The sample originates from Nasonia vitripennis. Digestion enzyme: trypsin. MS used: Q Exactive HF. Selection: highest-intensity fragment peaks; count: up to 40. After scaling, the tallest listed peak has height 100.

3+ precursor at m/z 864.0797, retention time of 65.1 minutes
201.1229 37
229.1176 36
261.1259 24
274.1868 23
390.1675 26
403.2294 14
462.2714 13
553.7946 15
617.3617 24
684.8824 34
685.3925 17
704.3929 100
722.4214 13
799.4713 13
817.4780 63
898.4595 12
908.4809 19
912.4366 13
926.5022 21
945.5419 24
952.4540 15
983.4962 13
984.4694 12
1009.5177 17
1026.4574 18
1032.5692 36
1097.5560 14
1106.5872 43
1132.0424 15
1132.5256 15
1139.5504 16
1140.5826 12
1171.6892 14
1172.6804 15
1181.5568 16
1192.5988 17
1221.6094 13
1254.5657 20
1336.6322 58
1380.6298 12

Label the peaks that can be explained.
201.1229 (a2+); 229.1176 (b2+); 274.1868 (y2+); 403.2294 (y3+); 617.3617 (y5+); 704.3929 (y6+); 799.4713 (y7-H2O+); 817.4780 (y7+); 945.5419 (y8+); 1026.4574 (b9+); 1032.5692 (y9+); 1139.5504 (b10+); 1181.5568 (y21++); 1192.5988 (y10+); 1254.5657 (b11+); 1380.6298 (b13-H2O+)

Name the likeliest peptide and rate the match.
EVVSC[Carbamidomethyl]LSHNLDGSC[Carbamidomethyl]SQLSTLEVR
Est. probability: 0.99

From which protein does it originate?
Nuclear pore complex protein Nup88 (A0A7M7LJU5), residues 121 to 143.

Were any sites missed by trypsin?
Zero missed sites.